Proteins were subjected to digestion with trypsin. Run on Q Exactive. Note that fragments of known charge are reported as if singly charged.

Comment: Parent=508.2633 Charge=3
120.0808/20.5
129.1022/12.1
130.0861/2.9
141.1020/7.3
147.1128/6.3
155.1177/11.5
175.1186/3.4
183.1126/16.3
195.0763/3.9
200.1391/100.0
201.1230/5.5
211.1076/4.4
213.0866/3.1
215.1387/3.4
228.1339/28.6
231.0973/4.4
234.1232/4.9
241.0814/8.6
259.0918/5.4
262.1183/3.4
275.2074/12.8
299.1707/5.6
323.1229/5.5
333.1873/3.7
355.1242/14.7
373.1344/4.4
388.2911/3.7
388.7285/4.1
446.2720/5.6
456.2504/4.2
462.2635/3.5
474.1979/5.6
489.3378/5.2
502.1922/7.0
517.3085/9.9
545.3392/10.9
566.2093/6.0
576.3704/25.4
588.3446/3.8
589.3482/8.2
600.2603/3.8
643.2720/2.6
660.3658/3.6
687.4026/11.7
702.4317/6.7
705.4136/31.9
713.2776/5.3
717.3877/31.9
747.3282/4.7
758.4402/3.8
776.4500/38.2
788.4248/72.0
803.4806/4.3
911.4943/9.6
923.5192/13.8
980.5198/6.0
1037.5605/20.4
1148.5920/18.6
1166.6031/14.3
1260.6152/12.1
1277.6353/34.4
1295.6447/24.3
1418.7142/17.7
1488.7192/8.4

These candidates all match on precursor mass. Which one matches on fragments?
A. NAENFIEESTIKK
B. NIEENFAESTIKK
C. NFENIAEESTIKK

B fits best.

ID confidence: confident, 99%
What each peak is:
F immonium	120.0808
y1-H2O	129.1022
y1-NH3	130.0861
y1	147.1128
a2	200.1391
b2-NH3	211.1076
internal-TI	215.1387
b2	228.1339
internal-EE-CO	231.0973
internal-NF-CO	234.1232
internal-EE-H2O	241.0814
internal-EE	259.0918
internal-NF	262.1183
y2	275.2074
internal-EEN-H2O	355.1242
internal-EEN	373.1344
y3	388.2911
y7²⁺	388.7285
y8²⁺	462.2635
y4	489.3378
y5	576.3704
b5	600.2603
y6-H2O	687.4026
y6	705.4136
b6	747.3282
y7-H2O	758.4402
y7	776.4500
y8	923.5192
y9	1037.5605
y10-H2O	1148.5920
y10	1166.6031
y11-H2O	1277.6353
y11	1295.6447